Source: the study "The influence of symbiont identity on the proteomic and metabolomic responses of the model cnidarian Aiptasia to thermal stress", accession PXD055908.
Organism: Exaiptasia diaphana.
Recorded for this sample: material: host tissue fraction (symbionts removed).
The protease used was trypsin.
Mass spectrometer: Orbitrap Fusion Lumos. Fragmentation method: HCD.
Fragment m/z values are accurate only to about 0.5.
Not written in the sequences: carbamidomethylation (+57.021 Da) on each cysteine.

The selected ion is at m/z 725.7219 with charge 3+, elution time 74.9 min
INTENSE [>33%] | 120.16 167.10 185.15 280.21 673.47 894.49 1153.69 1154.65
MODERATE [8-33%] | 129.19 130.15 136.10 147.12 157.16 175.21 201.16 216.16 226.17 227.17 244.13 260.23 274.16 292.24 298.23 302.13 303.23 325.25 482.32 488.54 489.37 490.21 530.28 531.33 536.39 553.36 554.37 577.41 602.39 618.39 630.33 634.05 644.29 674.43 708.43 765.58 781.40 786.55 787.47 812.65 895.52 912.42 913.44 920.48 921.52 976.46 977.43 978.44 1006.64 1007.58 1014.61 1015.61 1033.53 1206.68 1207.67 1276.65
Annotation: y1+ +K at 147.12 | y2+ +L at 260.23 | y5+ +NLD at 602.39 | y6+ +A at 673.47 | y7+ +L at 786.55 | y9+ +DL at 1014.61 | b3+ +SGF at 292.24 | b8+ at 920.48 | b9+ +I at 1033.53 | b11+ +QD at 1276.65 | y1-H2O+ at 129.19 | y14-H2O++ at 812.65 | b3-H2O+ at 274.16 | b6-H2O+ at 644.29 | F immonium at 120.16 | y6+ isotope at 674.43 | b8+ isotope at 921.52 | y9+ isotope at 1015.61
Proposed sequence: SGFIEKEEIQDLLANLDLK
Estimated confidence: secure, 99%
Modifications: none; Formula: C97H159N23O33; Bonds covered: 10 of 18; Source protein: EF-hand domain-containing protein (A0A913YRM7); Taxon: Exaiptasia diaphana; Precursor neutral mass: 2174.144 Da